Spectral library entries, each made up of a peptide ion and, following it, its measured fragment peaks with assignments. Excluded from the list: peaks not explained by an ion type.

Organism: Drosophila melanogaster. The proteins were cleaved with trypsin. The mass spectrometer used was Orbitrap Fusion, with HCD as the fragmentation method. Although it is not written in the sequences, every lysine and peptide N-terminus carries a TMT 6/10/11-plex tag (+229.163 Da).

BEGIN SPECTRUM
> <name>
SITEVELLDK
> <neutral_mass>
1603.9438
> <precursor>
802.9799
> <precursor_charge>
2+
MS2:
229.119 (2) EV internal
230.171 (90) cleaved tag
231.098 (2) TE internal
289.208 (12) a1
317.203 (47) b1
359.250 (2) y1-NH3
376.276 (100) y1
402.292 (18) a2
412.277 (4) b2-H2O
430.287 (29) b2
459.210 (2) TEVE internal
491.304 (26) y2
503.341 (3) a3
513.325 (3) b3-H2O
531.336 (19) b3
604.389 (22) y3
632.384 (12) a4
642.368 (6) b4-H2O
660.379 (54) b4
717.473 (22) y4
731.453 (6) a5
759.448 (30) b5
793.977 (11) p-H2O²⁺
828.506 (3) y5-H2O
846.516 (18) y5
860.496 (5) a6
870.480 (2) b6-H2O
888.491 (45) b6
945.585 (13) y6
973.581 (3) a7
1001.575 (22) b7
1074.628 (6) y7
1114.660 (9) b8
1175.676 (12) y8
1229.687 (15) b9
1288.763 (4) y9
END SPECTRUM
Reliability: secure, 99%

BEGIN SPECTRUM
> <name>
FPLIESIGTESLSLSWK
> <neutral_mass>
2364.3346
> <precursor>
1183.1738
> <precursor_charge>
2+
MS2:
159.092 (2) immonium W
183.149 (10) PL-CO internal
211.144 (16) PL internal
230.170 (100) cleaved tag
243.134 (2) IE internal
312.155 (2) IES-H2O internal
324.228 (6) PLI internal
330.166 (2) IES internal
349.244 (38) a1
376.276 (29) y1
377.239 (63) b1
453.271 (8) PLIE internal
474.291 (11) b2
540.303 (5) PLIES internal
559.381 (12) a3
562.355 (26) y2
587.376 (29) b3
631.377 (2) y3-H2O
649.387 (35) y3
672.465 (8) a4
700.460 (18) b4
762.471 (12) y4
801.508 (3) a5
829.503 (19) b5
849.504 (19) y5
888.540 (3) a6
898.525 (5) b6-H2O
916.535 (16) b6
962.588 (5) y6
1001.624 (3) a7
1011.608 (3) b7-H2O
1029.619 (5) b7
1049.620 (11) y7
1086.640 (4) b8
1178.663 (4) y8
1187.688 (2) b9
1279.711 (3) y9
1316.730 (3) b10
1336.732 (12) y10
1337.734 (12) y10 M+1
1403.763 (2) b11
1404.765 (2) b11 M+1
1449.816 (3) y11
1450.819 (3) y11 M+1
1536.848 (4) y12
1537.851 (5) y12 M+1
1665.891 (2) y13
1666.893 (4) y13 M+1
END SPECTRUM
Reliability: secure, 99%